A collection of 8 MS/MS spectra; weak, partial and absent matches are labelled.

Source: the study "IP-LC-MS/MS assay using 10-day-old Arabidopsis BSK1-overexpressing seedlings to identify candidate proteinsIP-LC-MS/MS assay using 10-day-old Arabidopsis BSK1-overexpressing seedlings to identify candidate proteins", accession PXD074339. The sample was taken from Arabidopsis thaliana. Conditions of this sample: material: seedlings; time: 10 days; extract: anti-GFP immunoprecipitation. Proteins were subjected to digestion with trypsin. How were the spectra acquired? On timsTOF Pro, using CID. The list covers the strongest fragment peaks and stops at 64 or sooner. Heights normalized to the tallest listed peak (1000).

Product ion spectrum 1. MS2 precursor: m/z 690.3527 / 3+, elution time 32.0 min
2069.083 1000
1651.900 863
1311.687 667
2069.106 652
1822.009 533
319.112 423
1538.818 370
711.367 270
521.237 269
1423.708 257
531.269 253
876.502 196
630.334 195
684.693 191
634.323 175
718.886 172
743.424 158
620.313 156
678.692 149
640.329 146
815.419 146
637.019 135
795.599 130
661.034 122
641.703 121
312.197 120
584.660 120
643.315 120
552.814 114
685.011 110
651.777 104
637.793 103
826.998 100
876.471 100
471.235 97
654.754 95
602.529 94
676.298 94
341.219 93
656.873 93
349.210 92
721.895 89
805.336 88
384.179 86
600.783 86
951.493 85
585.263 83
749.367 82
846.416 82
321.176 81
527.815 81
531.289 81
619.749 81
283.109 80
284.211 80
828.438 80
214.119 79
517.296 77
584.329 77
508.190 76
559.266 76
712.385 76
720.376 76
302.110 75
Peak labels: {"319.11": "b3", "521.24": "y5", "531.27": "b5", "584.33": "y16^3", "584.66": "y16^3 13C", "630.33": "b6", "634.32": "y6", "637.02": "y18^3", "684.69": "precursor-NH3^3", "711.37": "y13-H2O^2", "720.38": "y13^2", "1311.69": "y12", "1538.82": "y14", "1651.90": "y15", "1822.01": "y17", "2069.08": "precursor"}
Possible identities:
1) C[Carbamidomethyl]SAVLVQPLSKHDLDSSGR (0.90)
Error: -0.4 ppm
Bonds covered: 9 of 18

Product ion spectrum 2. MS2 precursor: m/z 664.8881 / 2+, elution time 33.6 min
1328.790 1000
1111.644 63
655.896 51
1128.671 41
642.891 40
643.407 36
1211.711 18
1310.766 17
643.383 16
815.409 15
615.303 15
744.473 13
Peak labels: {"643.41": "y5", "655.90": "precursor-H2O^2", "744.47": "y6", "815.41": "b7", "1111.64": "y9-NH3", "1128.67": "y9", "1211.71": "y10-H2O"}
Possible identities:
1) VTPMRTEIIIR (0.90)
Error: -2.2 ppm
Bonds covered: 4 of 10

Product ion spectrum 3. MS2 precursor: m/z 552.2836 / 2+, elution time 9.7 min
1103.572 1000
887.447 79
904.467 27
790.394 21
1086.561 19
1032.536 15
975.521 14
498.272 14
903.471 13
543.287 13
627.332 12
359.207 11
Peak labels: {"359.21": "y3", "498.27": "y4-NH3", "543.29": "precursor-H2O^2", "627.33": "y5-NH3", "790.39": "y6-NH3", "887.45": "y7-NH3", "904.47": "y7", "1032.54": "y9"}
Possible identities:
1) AGAPYERPSR (0.90)
Error: +0.6 ppm
Bonds covered: 3 of 9

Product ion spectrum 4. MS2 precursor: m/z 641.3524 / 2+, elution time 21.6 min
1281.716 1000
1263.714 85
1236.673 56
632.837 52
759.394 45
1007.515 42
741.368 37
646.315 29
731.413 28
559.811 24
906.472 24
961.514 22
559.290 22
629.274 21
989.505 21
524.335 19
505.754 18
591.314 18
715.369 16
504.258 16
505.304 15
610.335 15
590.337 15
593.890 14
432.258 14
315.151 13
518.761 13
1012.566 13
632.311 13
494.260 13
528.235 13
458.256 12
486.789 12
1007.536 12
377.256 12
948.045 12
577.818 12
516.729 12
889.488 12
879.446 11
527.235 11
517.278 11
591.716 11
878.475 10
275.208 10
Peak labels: {"275.21": "y2", "504.26": "b8^2", "505.30": "y4-H2O", "527.24": "b4-H2O", "559.29": "b9-H2O^2", "629.27": "b5-NH3", "632.84": "precursor-NH3^2", "741.37": "b6-H2O", "759.39": "b6", "989.51": "b8-H2O", "1007.52": "b8"}
Possible identities:
1) RC[Carbamidomethyl]EVTLFTKK (0.60)

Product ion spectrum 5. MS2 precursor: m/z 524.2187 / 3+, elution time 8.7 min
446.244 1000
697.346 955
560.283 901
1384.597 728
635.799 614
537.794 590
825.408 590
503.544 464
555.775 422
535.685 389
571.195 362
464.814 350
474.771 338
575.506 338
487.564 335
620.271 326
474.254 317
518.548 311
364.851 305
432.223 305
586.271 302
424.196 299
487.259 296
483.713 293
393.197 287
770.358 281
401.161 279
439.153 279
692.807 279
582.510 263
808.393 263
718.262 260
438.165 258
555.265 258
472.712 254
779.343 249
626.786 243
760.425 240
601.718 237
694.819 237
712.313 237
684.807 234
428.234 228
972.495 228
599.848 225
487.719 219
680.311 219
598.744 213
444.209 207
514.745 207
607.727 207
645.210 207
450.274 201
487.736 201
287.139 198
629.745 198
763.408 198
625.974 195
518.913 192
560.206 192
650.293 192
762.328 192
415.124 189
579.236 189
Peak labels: {"428.23": "y4-H2O", "446.24": "y4", "518.55": "precursor-NH3^3", "555.27": "y9^2", "560.28": "y5", "598.74": "b10^2", "626.79": "y10-NH3^2", "680.31": "y6-NH3", "692.81": "y11^2", "697.35": "y6", "808.39": "y7-NH3", "825.41": "y7", "972.50": "y8", "1384.60": "y11"}
Possible identities:
1) GEDC[Carbamidomethyl]HFQHNAEAR (0.99)
Error: -2.3 ppm
Bonds covered: 8 of 12

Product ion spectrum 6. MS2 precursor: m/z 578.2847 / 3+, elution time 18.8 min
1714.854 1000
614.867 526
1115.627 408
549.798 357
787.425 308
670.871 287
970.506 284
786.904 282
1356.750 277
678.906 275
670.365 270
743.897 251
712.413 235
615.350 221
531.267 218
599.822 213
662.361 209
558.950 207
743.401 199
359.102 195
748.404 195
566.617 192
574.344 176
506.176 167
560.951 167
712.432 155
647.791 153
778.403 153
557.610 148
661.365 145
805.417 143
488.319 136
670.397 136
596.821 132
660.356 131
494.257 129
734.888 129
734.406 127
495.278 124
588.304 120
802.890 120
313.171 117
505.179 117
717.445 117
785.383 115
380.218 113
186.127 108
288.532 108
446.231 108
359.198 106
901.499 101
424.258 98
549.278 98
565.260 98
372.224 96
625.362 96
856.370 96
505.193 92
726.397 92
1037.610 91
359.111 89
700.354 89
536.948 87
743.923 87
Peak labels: {"359.10": "b3-H2O", "372.22": "y3-NH3", "488.32": "y4", "505.18": "b4", "549.80": "y9-NH3^2", "670.37": "y11-NH3^2", "670.87": "y11-NH3^2 13C", "712.41": "y6", "734.41": "y12-H2O^2", "734.89": "y12-NH3^2", "743.40": "y12^2", "743.90": "y12^2 13C", "778.40": "y13-NH3^2", "786.90": "y13^2", "856.37": "b7-H2O", "970.51": "y8-NH3", "1356.75": "y11"}
Possible identities:
1) C[Carbamidomethyl]SEQLQQFSHVNKK (0.90)
Error: -2.3 ppm
Bonds covered: 6 of 13

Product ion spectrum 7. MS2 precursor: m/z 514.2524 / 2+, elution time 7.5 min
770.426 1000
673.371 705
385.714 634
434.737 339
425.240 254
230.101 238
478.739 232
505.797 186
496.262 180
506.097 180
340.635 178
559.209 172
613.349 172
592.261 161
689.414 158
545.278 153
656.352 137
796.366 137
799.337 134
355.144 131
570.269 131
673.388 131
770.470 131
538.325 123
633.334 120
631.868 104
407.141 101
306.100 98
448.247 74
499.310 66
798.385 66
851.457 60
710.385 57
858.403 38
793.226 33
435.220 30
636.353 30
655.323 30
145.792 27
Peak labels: {"230.10": "a2", "355.14": "b3", "385.71": "y7^2", "425.24": "y8-H2O^2", "448.25": "y4", "656.35": "y6-NH3", "673.37": "y6", "770.43": "y7"}
Possible identities:
1) C[Carbamidomethyl]PPPQTTAR (0.90)
Error: -1.4 ppm
Bonds covered: 3 of 8

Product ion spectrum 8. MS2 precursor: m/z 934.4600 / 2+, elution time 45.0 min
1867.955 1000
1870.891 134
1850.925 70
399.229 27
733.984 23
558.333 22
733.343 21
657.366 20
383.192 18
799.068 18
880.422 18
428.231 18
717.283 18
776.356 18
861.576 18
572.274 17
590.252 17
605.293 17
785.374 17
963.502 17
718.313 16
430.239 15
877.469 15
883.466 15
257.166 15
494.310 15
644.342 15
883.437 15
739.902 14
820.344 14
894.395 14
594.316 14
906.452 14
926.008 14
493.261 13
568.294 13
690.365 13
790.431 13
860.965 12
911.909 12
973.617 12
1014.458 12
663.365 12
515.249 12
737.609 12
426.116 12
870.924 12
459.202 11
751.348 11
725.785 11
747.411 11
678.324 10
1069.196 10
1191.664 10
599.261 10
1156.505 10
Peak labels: {"515.25": "b5", "733.34": "y6-H2O", "751.35": "y6", "963.50": "y8"}
Possible identities:
1) KGEEAYNLIVEVSC[Carbamidomethyl]TR (0.60)